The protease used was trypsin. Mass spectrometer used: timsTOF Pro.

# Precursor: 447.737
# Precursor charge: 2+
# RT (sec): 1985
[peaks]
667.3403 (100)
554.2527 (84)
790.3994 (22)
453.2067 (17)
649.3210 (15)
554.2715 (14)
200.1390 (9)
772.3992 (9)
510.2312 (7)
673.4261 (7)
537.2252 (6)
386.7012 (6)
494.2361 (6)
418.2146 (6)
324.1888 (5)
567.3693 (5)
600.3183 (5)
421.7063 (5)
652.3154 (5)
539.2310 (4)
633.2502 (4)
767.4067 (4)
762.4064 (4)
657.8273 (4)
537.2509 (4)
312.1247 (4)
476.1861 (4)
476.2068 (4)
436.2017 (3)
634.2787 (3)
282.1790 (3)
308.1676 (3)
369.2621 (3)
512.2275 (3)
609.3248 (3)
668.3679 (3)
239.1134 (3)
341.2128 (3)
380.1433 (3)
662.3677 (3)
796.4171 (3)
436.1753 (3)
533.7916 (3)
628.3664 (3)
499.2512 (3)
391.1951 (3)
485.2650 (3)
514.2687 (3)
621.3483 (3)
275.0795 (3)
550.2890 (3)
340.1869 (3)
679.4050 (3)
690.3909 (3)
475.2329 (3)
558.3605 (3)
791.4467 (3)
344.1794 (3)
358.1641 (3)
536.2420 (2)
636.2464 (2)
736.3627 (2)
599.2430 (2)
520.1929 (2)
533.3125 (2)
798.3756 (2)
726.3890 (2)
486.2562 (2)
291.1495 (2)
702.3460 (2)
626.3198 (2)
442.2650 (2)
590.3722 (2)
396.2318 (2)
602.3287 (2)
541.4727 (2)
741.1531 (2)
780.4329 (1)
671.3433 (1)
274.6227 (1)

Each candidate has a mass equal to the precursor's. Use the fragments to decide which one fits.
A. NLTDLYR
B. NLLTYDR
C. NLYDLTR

Answer: B
The counts of b and y ions that match are 2 for A, 6 for B and 3 for C.

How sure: 0.95
Fragment matches: 667.34: y5 | 554.25: y4 | 453.21: y3 | 649.32: y5-H2O | 200.14: a2 | 537.23: y4-NH3 | 324.19: b3-NH3 | 762.41: y6-H2O | 341.21: b3 | 380.14: int(TYD) | 436.18: y3-NH3 | 536.24: y4-H2O | 702.35: b6-H2O | 442.27: b4 | 780.43: y6